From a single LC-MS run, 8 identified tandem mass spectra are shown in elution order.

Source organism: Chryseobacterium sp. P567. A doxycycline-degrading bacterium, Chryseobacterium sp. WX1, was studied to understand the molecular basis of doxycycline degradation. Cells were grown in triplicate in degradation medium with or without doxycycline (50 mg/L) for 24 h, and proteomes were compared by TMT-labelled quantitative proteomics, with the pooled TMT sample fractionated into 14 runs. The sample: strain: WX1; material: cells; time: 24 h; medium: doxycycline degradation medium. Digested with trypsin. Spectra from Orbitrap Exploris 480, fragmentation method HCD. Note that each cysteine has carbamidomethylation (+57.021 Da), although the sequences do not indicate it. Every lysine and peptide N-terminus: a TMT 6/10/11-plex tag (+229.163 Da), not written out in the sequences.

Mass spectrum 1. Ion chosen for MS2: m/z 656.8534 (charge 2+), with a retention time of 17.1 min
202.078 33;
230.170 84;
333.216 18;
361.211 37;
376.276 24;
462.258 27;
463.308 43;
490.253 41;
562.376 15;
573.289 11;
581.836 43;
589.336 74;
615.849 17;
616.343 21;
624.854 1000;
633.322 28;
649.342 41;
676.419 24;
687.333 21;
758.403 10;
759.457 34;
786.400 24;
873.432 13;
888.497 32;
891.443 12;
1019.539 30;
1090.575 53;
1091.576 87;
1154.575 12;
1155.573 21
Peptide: MEM(ox)NVSK (prob. 90%)
Error: -0.8 ppm
Backbone bonds with an ion: 6 of 6
Measured neutral mass: 1311.692 Da
Order not fixed by the main ion series: none
Fragment annotation:
- 376.276: y1 +K
- 463.308: y2 +S
- 562.376: y3 +V
- 676.419: y4 +N
- 361.211: b1 +M
- 490.253: b2 +E
- 759.457: y5-CH4SO
- 888.497: y6-CH4SO
- 573.289: b3-CH4SO
- 687.333: b4-CH4SO
- 786.400: b5-CH4SO
- 873.432: b6-CH4SO
- 333.216: a1
- 462.258: a2
- 624.854: parent-CH4SO++
- 230.170: intact tag

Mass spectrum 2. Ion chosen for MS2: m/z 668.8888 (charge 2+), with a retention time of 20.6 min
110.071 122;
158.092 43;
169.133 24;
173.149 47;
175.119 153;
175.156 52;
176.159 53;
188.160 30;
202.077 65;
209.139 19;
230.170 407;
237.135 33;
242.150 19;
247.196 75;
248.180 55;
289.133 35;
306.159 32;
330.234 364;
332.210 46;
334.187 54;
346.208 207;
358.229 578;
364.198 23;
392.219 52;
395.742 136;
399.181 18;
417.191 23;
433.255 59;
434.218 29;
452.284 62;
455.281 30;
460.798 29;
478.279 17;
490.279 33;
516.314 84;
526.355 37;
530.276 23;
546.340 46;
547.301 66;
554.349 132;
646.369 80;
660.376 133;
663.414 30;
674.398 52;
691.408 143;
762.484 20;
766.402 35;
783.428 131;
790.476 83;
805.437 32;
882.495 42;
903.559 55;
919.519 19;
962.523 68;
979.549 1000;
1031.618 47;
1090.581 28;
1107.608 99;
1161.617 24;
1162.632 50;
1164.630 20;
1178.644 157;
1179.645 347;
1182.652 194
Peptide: QPVHVLQMR (prob. 99%)
Error: -1.3 ppm
Backbone bonds with an ion: 8 of 8
Measured neutral mass: 1335.763 Da
Order not fixed by the main ion series: none
Fragment annotation:
- 175.119: y1 +R
- 306.159: y2 +M
- 434.218: y3 +Q
- 547.301: y4 +L
- 646.369: y5 +V
- 783.428: y6 +H
- 392.219: y6++
- 882.495: y7 +V
- 979.549: y8 +P
- 490.279: y8++
- 358.229: b1 +Q
- 455.281: b2 +P
- 554.349: b3 +V
- 691.408: b4 +H
- 346.208: b4++
- 790.476: b5 +V
- 395.742: b5++
- 903.559: b6 +L
- 452.284: b6++
- 1031.618: b7 +Q
- 516.314: b7++
- 158.092: y1-NH3
- 289.133: y2-NH3
- 417.191: y3-NH3
- 530.276: y4-NH3
- 766.402: y6-NH3
- 962.523: y8-NH3
- 330.234: a1
- 526.355: a3
- 663.414: a4
- 762.484: a5
- 660.376: parent-NH3++
- 209.139: internal VH-CO
- 237.135: internal VH
- 242.150: internal LQ
- 334.187: internal PVH
- 433.255: internal PVHV
- 478.279: internal HVLQ
- 546.340: internal PVHVL
- 674.398: internal PVHVLQ
- 110.071: imm H
- 230.170: intact tag

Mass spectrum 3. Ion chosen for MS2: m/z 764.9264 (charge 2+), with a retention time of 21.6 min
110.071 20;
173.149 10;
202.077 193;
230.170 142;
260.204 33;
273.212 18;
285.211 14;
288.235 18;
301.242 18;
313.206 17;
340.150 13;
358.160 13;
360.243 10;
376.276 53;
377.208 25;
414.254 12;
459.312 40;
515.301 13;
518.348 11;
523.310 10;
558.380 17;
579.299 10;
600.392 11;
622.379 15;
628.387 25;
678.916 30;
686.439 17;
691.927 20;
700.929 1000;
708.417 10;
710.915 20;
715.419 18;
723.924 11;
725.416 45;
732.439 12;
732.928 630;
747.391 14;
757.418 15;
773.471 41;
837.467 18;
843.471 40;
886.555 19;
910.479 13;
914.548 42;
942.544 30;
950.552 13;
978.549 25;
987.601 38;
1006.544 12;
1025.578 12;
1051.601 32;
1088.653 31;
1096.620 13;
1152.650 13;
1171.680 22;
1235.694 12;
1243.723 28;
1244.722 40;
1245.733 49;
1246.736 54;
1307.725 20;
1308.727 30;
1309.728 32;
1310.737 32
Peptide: M(ox)TTLSQVM(ox)K (prob. 90%)
Error: -1.6 ppm
Backbone bonds with an ion: 7 of 8
Measured neutral mass: 1527.838 Da
Order not fixed by the main ion series: S5-Q6
Fragment annotation:
- 376.276: y1 +K
- 523.310: y2 +M(ox)
- 622.379: y3 +V
- 837.467: y5 +SQ
- 950.552: y6 +L
- 1051.601: y7 +T
- 1152.650: y8 +T
- 377.208: b1 +M(ox)
- 579.299: b3 +TT
- 1006.544: b7
- 459.312: y2-CH4SO
- 558.380: y3-CH4SO
- 686.439: y4-CH4SO
- 773.471: y5-CH4SO
- 886.555: y6-CH4SO
- 987.601: y7-CH4SO
- 1088.653: y8-CH4SO
- 414.254: b2-CH4SO
- 515.301: b3-CH4SO
- 628.387: b4-CH4SO
- 715.419: b5-CH4SO
- 843.471: b6-CH4SO
- 942.544: b7-CH4SO
- 978.549: a7
- 732.928: parent-CH4SO++
- 230.170: intact tag

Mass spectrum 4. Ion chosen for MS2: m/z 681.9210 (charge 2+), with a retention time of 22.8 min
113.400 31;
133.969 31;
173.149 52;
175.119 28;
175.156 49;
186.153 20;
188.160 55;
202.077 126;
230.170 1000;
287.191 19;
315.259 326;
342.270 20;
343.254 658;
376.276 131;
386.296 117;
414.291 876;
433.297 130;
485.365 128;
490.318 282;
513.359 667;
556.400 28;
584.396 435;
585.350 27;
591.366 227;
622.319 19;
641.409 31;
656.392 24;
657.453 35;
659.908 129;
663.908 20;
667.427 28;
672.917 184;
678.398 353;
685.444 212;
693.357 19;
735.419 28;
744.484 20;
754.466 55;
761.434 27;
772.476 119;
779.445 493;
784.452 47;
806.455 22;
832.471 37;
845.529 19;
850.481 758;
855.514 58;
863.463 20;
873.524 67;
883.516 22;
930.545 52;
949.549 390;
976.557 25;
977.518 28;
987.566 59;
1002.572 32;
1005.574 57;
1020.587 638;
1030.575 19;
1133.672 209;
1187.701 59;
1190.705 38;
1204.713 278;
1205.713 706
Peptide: LAVATSTGGK (prob. 99%)
Error: -0.7 ppm
Backbone bonds with an ion: 9 of 9
Measured neutral mass: 1361.827 Da
Order not fixed by the main ion series: none
Fragment annotation:
- 376.276: y1 +K
- 433.297: y2 +G
- 490.318: y3 +G
- 591.366: y4 +T
- 678.398: y5 +S
- 779.445: y6 +T
- 850.481: y7 +A
- 949.549: y8 +V
- 1020.587: y9 +A
- 343.254: b1 +L
- 414.291: b2 +A
- 513.359: b3 +V
- 584.396: b4 +A
- 685.444: b5 +T
- 772.476: b6 +S
- 873.524: b7 +T
- 930.545: b8 +G
- 987.566: b9 +G
- 761.434: y6-H2O
- 832.471: y7-H2O
- 1002.572: y9-H2O
- 667.427: b5-H2O
- 754.466: b6-H2O
- 855.514: b7-H2O
- 315.259: a1
- 386.296: a2
- 485.365: a3
- 556.400: a4
- 657.453: a5
- 744.484: a6
- 845.529: a7
- 672.917: parent-H2O++
- 230.170: intact tag

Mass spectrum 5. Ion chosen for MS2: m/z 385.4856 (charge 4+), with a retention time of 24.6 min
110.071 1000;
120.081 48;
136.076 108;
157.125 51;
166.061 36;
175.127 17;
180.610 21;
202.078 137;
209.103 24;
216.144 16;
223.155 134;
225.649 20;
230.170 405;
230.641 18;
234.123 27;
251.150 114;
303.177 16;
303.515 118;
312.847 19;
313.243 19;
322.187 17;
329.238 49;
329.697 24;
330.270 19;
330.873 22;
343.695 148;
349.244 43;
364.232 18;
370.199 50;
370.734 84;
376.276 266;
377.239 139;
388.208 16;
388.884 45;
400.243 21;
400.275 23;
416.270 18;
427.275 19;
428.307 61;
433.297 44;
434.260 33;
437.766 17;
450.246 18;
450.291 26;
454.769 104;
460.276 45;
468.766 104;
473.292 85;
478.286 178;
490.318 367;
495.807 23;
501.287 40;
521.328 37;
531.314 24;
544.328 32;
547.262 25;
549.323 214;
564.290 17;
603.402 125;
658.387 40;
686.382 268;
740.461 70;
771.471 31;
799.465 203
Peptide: FTAHIHLNK (prob. 99%)
Error: -0.1 ppm
Backbone bonds with an ion: 8 of 8
Measured neutral mass: 1537.913 Da
Order not fixed by the main ion series: none
Fragment annotation:
- 376.276: y1 +K
- 490.318: y2 +N
- 603.402: y3 +L
- 740.461: y4 +H
- 370.734: y4++
- 427.275: y5++ +I
- 495.807: y6++ +H
- 330.873: y6+++
- 377.239: b1 +F
- 478.286: b2 +T
- 549.323: b3 +A
- 686.382: b4 +H
- 343.695: b4++
- 799.465: b5 +I
- 468.766: b6++ +H
- 312.847: b6+++
- 473.292: y2-NH3
- 460.276: b2-H2O
- 349.244: a1
- 450.291: a2
- 521.328: a3
- 658.387: a4
- 771.471: a5
- 209.103: internal AH
- 223.155: internal HI-CO
- 251.150: internal HI
- 322.187: internal AHI
- 364.232: internal IHL
- 388.208: internal HIH
- 110.071: imm H
- 120.081: imm F
- 230.170: intact tag

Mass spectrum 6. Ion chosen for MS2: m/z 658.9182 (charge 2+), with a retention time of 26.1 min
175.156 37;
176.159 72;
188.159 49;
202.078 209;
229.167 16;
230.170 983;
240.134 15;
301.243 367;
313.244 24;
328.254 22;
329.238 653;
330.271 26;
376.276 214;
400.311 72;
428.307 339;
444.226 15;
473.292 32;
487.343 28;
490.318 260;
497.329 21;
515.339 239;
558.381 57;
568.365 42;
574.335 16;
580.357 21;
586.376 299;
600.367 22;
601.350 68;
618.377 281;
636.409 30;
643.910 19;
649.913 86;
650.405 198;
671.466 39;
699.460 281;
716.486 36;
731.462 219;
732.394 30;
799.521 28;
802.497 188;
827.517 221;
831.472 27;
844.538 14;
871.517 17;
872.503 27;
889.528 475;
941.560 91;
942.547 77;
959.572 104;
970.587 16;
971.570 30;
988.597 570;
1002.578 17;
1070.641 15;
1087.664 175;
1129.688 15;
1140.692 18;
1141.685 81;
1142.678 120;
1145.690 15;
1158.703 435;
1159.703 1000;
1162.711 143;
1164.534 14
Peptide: VVSALQNK (prob. 99%)
Error: -0.8 ppm
Backbone bonds with an ion: 7 of 7
Measured neutral mass: 1315.822 Da
Order not fixed by the main ion series: none
Fragment annotation:
- 376.276: y1 +K
- 490.318: y2 +N
- 618.377: y3 +Q
- 731.462: y4 +L
- 802.497: y5 +A
- 889.528: y6 +S
- 988.597: y7 +V
- 329.238: b1 +V
- 428.307: b2 +V
- 515.339: b3 +S
- 586.376: b4 +A
- 699.460: b5 +L
- 827.517: b6 +Q
- 941.560: b7 +N
- 473.292: y2-NH3
- 600.367: y3-H2O
- 601.350: y3-NH3
- 871.517: y6-H2O
- 872.503: y6-NH3
- 970.587: y7-H2O
- 971.570: y7-NH3
- 497.329: b3-H2O
- 568.365: b4-H2O
- 301.243: a1
- 400.311: a2
- 487.343: a3
- 558.381: a4
- 671.466: a5
- 799.521: a6
- 649.913: parent-H2O++
- 650.405: parent-NH3++
- 230.170: intact tag

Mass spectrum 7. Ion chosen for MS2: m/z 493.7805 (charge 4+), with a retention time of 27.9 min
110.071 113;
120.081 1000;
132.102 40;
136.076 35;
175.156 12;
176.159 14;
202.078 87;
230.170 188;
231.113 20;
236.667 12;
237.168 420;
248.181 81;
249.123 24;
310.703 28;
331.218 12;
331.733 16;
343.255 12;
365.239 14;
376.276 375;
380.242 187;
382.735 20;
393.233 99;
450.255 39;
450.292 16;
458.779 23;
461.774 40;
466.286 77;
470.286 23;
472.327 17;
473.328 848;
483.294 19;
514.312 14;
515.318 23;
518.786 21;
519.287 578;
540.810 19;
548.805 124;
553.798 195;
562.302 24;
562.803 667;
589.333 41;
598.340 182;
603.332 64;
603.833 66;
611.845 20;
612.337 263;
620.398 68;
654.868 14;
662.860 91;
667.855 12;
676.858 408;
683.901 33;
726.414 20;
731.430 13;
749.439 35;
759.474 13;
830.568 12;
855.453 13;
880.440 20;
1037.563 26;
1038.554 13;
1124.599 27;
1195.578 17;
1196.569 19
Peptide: KGDYDSVEFPK (prob. 99%)
Error: +0.4 ppm
Backbone bonds with an ion: 8 of 10
Measured neutral mass: 1971.093 Da
Order not fixed by the main ion series: K1-D3
Fragment annotation:
- 376.276: y1 +K
- 473.328: y2 +P
- 237.168: y2++
- 620.398: y3 +F
- 310.703: y3++
- 749.439: y4 +E
- 759.474: b3 +KGD
- 380.242: b3++
- 461.774: b4++ +Y
- 1037.563: b5 +D
- 519.287: b5++
- 1124.599: b6 +S
- 562.803: b6++
- 612.337: b7++ +V
- 676.858: b8++ +E
- 731.430: y4-H2O
- 553.798: b6-H2O++
- 603.332: b7-H2O++
- 667.855: b8-H2O++
- 120.081: imm F
- 136.076: imm Y
- 230.170: intact tag
- 603.833: b7-H2O++ iso1

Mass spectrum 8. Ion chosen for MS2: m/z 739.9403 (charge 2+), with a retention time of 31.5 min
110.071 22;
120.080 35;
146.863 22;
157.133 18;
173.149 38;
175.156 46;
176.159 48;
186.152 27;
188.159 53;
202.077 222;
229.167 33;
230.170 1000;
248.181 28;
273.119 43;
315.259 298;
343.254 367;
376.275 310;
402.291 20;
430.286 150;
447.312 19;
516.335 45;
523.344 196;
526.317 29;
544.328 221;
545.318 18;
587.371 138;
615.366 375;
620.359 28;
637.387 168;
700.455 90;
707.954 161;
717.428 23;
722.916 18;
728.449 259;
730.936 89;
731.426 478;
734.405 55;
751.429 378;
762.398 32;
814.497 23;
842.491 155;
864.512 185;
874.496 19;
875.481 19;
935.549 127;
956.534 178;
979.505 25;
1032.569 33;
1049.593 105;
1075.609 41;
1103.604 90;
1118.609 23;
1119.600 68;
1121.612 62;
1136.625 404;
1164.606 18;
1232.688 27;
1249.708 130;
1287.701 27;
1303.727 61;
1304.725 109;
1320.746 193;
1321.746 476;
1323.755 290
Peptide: ISNAINNFK (prob. 99%)
Error: +0.1 ppm
Backbone bonds with an ion: 8 of 8
Measured neutral mass: 1477.866 Da
Order not fixed by the main ion series: none
Fragment annotation:
- 376.275: y1 +K
- 523.344: y2 +F
- 637.387: y3 +N
- 751.429: y4 +N
- 864.512: y5 +I
- 935.549: y6 +A
- 1049.593: y7 +N
- 1136.625: y8 +S
- 343.254: b1 +I
- 430.286: b2 +S
- 544.328: b3 +N
- 615.366: b4 +A
- 728.449: b5 +I
- 842.491: b6 +N
- 956.534: b7 +N
- 1103.604: b8 +F
- 620.359: y3-NH3
- 734.405: y4-NH3
- 1032.569: y7-NH3
- 1118.609: y8-H2O
- 1119.600: y8-NH3
- 526.317: b3-H2O
- 315.259: a1
- 402.291: a2
- 516.335: a3
- 587.371: a4
- 700.455: a5
- 814.497: a6
- 1075.609: a8
- 730.936: parent-H2O++
- 731.426: parent-NH3++
- 273.119: internal SNA
- 120.080: imm F
- 230.170: intact tag